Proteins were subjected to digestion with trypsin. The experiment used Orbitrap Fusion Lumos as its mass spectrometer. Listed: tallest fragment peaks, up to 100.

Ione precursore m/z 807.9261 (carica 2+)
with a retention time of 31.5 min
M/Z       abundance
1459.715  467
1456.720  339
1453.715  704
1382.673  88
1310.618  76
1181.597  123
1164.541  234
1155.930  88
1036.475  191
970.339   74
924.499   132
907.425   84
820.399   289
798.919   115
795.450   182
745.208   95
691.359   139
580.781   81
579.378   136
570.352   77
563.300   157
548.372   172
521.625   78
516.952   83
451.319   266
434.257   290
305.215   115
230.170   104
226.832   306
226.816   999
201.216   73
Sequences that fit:
#1 [TMTpro]-EEQESEQK[TMTpro] - 99%
Molecular formula: C55[13C]14H113N13[15N]4O26 | Calculated mass: 1613.8394 Da | Matched intensity: 39% | Bonds covered: 7 of 7 | Neutral mass: 1613.838 Da
Fragment assignments:
mz,ion
305.215,tag ion
434.257,b(1)
451.319,y(1)
563.300,b(2)
579.378,y(2)
691.359,b(3)
795.450,y(4)
798.919,precursor-H2O++
820.399,b(4)
907.425,b(5)
924.499,y(5)
1036.475,b(6)
1164.541,b(7)
1181.597,y(7)